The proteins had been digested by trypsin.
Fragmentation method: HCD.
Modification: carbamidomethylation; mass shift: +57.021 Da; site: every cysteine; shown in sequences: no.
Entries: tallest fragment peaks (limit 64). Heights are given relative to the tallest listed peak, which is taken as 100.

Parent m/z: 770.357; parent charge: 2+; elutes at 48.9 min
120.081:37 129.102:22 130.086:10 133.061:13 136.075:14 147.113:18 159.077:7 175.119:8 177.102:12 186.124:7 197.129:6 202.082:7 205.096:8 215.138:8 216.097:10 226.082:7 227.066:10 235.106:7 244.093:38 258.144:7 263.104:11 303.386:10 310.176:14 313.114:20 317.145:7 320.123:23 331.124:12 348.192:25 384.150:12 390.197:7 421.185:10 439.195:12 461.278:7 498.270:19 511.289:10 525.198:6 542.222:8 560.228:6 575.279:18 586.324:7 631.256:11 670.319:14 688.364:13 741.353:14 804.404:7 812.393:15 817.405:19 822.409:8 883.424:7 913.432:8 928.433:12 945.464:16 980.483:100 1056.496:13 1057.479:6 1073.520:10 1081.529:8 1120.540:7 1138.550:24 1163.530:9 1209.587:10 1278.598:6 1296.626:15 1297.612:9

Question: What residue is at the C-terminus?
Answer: Lysine [K].

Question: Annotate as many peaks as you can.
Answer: 147.113 -> y1, 390.197 -> y3, 575.279 -> y5, 688.364 -> y6, 817.405 -> y7, 945.464 -> y8, 1073.520 -> y9, 263.104 -> b2, 320.123 -> b3, 129.102 -> y1-H2O, 130.086 -> y1-NH3, 258.144 -> y2-H2O, 928.433 -> y8-NH3, 1056.496 -> y9-NH3, 235.106 -> a2, 120.081 -> Imm-F

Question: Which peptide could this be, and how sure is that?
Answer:
1) FDGFQQELNANEK (99%)

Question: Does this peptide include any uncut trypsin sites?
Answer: There are none.

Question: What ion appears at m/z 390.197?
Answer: m/z 390.197 is assigned as y3, that is, the last 3 residues (NEK), charge 1+.

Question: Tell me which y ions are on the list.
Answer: y1, y3, y5, y6, y7, y8 and y9.